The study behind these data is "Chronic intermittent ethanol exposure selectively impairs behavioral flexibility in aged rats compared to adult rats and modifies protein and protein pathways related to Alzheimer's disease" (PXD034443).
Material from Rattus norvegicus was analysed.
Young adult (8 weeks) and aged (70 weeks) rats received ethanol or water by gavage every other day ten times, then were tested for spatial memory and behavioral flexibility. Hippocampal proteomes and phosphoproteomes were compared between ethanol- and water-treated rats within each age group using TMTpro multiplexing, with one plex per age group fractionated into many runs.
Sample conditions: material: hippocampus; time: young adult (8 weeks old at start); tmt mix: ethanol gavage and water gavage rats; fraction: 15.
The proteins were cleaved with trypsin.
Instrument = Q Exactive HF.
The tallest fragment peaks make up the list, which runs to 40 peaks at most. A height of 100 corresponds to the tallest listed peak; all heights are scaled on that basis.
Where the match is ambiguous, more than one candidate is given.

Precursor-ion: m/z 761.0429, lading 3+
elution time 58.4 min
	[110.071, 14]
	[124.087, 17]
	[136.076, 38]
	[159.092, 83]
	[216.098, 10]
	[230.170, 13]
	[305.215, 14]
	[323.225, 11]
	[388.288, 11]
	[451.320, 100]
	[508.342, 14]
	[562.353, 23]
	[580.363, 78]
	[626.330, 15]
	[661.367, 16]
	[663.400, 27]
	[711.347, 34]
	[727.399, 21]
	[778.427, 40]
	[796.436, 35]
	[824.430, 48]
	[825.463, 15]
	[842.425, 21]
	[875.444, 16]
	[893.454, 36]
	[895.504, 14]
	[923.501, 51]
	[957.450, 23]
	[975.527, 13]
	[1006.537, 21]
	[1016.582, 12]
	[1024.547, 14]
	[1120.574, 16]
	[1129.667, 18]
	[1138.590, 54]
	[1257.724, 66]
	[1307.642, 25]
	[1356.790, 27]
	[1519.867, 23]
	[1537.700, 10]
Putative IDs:
1. YPIEHGIITNWDDM[+15.9949]EK[+304.2071] (99%)
Modifications: oxidation on M14 and a TMTpro tag on K16
Bonds covered: 8 of 15
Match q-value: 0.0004
Precursor neutral mass: 2280.107 Da
Residues whose order the peaks leave open: Y1-I8
Interpreted peaks: 110.071 is immonium H | 136.076 is immonium Y | 159.092 is immonium W | 216.098 is int(TN) | 305.215 is tag ion | 451.320 is y1 | 562.353 is y2-H2O | 580.363 is y2 | 663.400 is y3-CH4SO | 711.347 is b12-H2O²⁺ | 727.399 is y3 | 778.427 is y4-CH4SO | 842.425 is y4 | 893.454 is y5-CH4SO | 895.504 is a8 | 923.501 is b8 | 957.450 is y5 | 1006.537 is b9-H2O | 1024.547 is b9 | 1120.574 is b10-H2O | 1138.590 is b10 | 1307.642 is b11-NH3 | 1537.700 is b13-NH3